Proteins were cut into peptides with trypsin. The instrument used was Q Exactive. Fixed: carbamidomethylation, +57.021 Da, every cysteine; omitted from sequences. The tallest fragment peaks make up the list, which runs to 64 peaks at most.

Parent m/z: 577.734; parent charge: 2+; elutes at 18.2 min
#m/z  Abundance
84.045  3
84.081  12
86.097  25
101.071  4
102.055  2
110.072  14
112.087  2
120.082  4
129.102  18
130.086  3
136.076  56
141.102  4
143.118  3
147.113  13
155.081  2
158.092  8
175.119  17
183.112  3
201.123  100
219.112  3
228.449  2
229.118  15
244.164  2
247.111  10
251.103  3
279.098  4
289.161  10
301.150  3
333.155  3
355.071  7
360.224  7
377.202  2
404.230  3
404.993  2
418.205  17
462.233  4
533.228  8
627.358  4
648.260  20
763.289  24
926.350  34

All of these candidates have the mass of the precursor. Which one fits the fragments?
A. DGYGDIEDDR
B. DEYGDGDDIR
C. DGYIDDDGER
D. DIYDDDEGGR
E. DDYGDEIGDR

Best fit: D

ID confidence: secure, 99%
Identified fragments:
m/z 84.045: Imm-E-H2O
m/z 86.097: Imm-L/I
m/z 102.055: Imm-E
m/z 112.087: Imm-R-NH3
m/z 136.076: Imm-Y
m/z 158.092: y1-NH3
m/z 175.119: y1
m/z 201.123: a2
m/z 229.118: b2
m/z 251.103: YD-CO internal
m/z 279.098: YD internal
m/z 289.161: y3
m/z 418.205: y4
m/z 533.228: y5
m/z 648.260: y6
m/z 763.289: y7
m/z 926.350: y8